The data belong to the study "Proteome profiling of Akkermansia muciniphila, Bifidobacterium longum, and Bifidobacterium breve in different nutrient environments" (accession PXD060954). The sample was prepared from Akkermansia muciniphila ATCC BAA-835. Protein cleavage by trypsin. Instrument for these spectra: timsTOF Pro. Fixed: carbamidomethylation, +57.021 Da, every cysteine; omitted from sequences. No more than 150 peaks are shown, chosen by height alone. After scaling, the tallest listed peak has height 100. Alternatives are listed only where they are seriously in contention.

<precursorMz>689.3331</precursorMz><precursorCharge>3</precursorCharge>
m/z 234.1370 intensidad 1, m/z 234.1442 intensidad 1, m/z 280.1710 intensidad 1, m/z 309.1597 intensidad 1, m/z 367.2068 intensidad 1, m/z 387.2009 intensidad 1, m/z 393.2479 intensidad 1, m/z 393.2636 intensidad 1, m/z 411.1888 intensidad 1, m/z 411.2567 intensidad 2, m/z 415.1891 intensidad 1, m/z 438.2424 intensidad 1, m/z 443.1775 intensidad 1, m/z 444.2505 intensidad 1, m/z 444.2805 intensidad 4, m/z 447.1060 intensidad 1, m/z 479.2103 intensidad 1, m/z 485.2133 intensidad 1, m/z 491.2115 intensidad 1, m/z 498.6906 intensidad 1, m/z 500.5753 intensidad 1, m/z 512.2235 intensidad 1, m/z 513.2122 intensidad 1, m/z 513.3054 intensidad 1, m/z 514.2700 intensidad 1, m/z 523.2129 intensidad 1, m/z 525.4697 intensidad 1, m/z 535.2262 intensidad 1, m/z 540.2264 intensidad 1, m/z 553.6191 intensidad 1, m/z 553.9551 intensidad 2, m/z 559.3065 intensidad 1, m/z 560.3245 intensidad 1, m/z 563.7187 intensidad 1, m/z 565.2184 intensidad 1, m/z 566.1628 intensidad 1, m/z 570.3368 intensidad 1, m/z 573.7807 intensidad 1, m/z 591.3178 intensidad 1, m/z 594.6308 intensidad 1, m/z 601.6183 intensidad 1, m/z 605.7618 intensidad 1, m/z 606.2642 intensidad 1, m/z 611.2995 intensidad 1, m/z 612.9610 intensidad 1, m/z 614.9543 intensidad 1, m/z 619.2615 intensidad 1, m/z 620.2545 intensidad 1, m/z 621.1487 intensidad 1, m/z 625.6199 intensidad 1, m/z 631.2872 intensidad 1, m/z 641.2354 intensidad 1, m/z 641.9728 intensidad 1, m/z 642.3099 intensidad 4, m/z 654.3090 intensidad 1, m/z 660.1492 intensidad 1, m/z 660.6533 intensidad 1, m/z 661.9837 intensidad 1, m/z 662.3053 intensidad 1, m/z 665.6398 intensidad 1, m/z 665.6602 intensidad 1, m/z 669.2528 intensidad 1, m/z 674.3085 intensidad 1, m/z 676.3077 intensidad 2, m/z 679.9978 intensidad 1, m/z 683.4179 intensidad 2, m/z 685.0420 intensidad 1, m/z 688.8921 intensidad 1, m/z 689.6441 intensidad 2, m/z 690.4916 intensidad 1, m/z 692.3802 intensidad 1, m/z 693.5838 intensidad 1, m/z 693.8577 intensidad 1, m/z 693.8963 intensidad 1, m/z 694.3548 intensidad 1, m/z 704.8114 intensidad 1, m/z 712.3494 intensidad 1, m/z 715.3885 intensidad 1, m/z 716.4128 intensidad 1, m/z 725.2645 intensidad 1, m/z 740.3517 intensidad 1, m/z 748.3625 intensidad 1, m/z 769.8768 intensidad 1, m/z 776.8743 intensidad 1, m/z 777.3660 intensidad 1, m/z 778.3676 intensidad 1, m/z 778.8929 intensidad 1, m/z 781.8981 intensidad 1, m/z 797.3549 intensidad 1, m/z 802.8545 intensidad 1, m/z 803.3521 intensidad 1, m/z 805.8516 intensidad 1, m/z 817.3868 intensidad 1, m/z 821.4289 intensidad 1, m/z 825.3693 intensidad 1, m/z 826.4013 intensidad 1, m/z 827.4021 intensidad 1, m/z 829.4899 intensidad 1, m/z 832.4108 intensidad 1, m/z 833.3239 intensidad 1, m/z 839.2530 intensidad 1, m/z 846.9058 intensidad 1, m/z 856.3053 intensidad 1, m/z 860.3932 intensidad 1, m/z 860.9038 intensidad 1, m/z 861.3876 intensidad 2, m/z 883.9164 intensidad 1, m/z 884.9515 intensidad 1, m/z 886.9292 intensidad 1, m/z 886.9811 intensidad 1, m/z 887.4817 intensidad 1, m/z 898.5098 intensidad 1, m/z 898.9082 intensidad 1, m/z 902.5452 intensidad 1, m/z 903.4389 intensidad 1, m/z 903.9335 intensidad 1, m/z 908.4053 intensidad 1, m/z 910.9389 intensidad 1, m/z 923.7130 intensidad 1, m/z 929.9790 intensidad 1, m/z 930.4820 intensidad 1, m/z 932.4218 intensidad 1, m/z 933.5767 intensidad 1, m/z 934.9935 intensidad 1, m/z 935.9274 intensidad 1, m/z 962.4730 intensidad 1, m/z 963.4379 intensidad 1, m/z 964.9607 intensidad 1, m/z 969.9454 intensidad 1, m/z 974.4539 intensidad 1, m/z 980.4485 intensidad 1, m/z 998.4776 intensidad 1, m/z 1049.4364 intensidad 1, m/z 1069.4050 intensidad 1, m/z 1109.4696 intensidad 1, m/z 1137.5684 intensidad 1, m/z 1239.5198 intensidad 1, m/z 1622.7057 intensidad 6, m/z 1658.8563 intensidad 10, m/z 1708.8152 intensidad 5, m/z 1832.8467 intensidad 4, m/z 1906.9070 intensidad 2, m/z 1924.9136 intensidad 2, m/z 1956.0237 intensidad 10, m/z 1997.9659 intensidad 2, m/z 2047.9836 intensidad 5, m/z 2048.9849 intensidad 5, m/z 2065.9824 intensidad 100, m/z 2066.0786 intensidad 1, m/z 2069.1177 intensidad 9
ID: unknown
Measured neutral mass: 2064.977 Da